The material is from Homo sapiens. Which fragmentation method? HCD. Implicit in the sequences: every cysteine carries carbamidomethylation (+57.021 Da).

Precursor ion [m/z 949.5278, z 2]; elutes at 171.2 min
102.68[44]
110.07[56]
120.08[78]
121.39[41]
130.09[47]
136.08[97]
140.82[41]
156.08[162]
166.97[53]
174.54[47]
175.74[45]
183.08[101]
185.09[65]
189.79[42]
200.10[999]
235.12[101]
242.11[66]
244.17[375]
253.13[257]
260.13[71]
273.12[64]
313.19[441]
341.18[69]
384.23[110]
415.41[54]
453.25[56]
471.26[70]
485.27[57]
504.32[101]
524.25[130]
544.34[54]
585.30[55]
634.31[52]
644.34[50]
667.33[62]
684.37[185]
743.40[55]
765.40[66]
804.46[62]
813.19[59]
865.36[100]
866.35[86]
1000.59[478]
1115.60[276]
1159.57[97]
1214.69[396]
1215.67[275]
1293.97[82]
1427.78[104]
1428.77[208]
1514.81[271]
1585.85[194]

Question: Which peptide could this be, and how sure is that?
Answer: AQIASGGVVDPVNSVFLPK
Posterior probability: 99%
Other possibilities: none in contention

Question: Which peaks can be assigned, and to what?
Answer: imm F 120.08 | y(1)-17 130.09 | b(2)-17 183.08 | b(2) 200.10 | y(2) 244.17 | int. ASGG 273.12 | b(3) 313.19 | b(4) 384.23 | b(5)-18 453.25 | b(5) 471.26 | y(4) 504.32 | b(7) 585.30 | int. PVNSVF 644.34 | b(8) 684.37 | y(7) 804.46 | y(9) 1000.59 | y(10) 1115.60 | y(11) 1214.69 | y(14) 1427.78 | y(16) 1585.85